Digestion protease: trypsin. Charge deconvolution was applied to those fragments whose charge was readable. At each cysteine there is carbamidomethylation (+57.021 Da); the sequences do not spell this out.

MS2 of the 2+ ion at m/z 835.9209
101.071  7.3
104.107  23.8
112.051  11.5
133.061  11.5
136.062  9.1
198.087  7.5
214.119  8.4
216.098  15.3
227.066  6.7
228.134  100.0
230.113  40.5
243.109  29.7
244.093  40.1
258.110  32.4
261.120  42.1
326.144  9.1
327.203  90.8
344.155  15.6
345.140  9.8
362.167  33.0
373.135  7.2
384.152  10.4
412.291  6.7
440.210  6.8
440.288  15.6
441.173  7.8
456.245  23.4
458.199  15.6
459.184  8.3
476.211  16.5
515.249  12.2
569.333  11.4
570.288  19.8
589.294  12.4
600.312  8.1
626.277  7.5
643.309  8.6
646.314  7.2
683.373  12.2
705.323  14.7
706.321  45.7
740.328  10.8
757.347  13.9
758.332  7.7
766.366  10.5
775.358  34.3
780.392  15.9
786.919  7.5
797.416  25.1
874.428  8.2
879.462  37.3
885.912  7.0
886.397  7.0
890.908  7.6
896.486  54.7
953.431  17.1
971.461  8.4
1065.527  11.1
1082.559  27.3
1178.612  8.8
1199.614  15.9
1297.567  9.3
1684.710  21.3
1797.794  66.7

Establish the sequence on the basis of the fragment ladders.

With a charge of 2+, the precursor at m/z 835.9209 amounts to 1669.827 Da as a neutral molecule.

y series read C-terminus first; origin at water plus a proton (19.018):
y1 133.061: +114.043 = N
y2 261.120: +128.059 = Q
y3 362.167: +101.047 = T
y4 476.211: +114.044 = N
y5 589.294: +113.083 = L/I
y(n) 775.358: +186.064 = a mass that would fit W, or A + D, or E + G
y(n) 874.428: +99.070 = V
Final y -> MH+: 796.41 = a gap, not read here

b-ion ladder, read starting at the N-terminus, from a single proton (1.007):
b2 228.134: +227.127 = a mass that would fit A + R, or L/I + N, or Q + V
b3 327.203: +99.069 = V
b4 440.288: +113.085 = L/I
b5 569.333: +129.045 = E
b6 683.373: +114.040 = N
b7 797.416: +114.043 = N
b8 896.486: +99.070 = V
b(n) 1082.559: +186.073 = a mass that would fit W, or A + D, or E + G

Partial sequence: (227.127 Da)VLENNV(186.073 Da)LNTQN. I and L are not distinguished.

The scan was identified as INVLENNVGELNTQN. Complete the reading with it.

Gap 227.127 -> IN (227.127)
Gap 186.073 -> GE (186.064)
Whole peptide: calculated 1669.827 Da, measured 1669.827.

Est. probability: 0.99
Interpreted peaks:
* 101.071 = immonium Q
* 133.061 = y1
* 198.087 = internal NT-H2O
* 214.119 = internal NV
* 216.098 = internal NT
* 228.134 = b2
* 230.113 = internal TQ
* 243.109 = y2-H2O
* 244.093 = y2-NH3
* 261.120 = y2
* 327.203 = b3
* 344.155 = y3-H2O
* 345.140 = y3-NH3
* 362.167 = y3
* 412.291 = a4
* 440.288 = b4
* 456.245 = internal NVLE
* 458.199 = y4-H2O
* 459.184 = y4-NH3
* 476.211 = y4
* 569.333 = b5
* 589.294 = y5
* 683.373 = b6
* 757.347 = y7-H2O
* 758.332 = y7-NH3
* 775.358 = y7
* 780.392 = b7-NH3
* 797.416 = b7
* 874.428 = y8
* 879.462 = b8-NH3
* 896.486 = b8
* 1065.527 = b10-NH3
* 1082.559 = b10
* 1178.612 = b11-NH3